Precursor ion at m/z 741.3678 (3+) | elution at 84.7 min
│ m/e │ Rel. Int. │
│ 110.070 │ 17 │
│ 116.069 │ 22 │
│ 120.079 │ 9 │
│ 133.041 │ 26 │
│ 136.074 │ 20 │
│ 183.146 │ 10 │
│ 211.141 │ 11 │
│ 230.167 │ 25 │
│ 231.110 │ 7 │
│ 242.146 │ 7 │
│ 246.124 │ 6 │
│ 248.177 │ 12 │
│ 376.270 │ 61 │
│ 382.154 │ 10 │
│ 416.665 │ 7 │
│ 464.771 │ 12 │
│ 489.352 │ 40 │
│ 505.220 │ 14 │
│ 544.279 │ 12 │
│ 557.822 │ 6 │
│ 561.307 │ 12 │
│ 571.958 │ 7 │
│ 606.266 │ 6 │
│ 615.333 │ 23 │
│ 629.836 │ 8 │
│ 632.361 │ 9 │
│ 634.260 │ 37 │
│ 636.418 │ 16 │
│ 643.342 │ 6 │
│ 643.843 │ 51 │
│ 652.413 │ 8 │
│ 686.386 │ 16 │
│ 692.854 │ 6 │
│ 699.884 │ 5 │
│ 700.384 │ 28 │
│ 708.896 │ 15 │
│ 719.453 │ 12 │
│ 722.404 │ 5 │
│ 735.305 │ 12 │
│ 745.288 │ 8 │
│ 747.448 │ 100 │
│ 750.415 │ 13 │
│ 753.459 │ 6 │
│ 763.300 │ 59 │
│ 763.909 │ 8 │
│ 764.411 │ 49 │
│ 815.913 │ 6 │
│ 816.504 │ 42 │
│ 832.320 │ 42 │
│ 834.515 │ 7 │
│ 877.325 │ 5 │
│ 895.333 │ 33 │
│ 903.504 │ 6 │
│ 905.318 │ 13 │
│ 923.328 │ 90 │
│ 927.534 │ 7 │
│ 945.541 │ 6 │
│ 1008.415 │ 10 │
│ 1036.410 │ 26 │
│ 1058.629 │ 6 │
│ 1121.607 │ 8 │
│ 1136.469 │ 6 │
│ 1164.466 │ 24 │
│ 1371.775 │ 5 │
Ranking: {"(tmt)-DC(cam)EEC(cam)IQLEPT(-h2o)FIK(tmt)": "very likely, 90%"}
Modifications: a TMT 6/10/11-plex tag on the N-terminus, carbamidomethylation on C2, carbamidomethylation on C5, dehydration on T11 and a TMT 6/10/11-plex tag on K14; Formula: C92[13C]8H158N20[15N]2O30S2; Precursor error: -15.7 ppm; Matched intensity: 50%; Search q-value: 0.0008; Source protein: Stress-induced-phosphoprotein 1 (Stip1, Q60864); Protein positions: 416-429; Protein's organism: Mus musculus; Order not shown by the fragments: D1-C2
Interpreted peaks: 376.27 (y1); 489.35 (y2); 636.42 (y3); 719.45 (y4); 816.50 (y5); 945.54 (y6); 1058.63 (y7); 505.22 (b2); 634.26 (b3); 763.30 (b4); 923.33 (b5); 1036.41 (b6); 1164.47 (b7); 927.53 (y6-H2O); 745.29 (b4-H2O); 905.32 (b5-H2O); 606.27 (a3); 735.31 (a4); 895.33 (a5); 1008.42 (a6); 1136.47 (a7); 231.11 (internal-T(-h2o)F); 242.15 (internal-IQ); 120.08 (imm F); 133.04 (imm C(cam)); 230.17 (intact tag)

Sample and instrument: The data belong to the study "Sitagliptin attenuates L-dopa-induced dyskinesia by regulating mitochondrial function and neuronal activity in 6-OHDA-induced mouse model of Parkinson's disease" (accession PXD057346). The biological material was derived from Mus musculus. The peptides result from digestion with trypsin. Data were collected with HCD fragmentation on Orbitrap Exploris 240.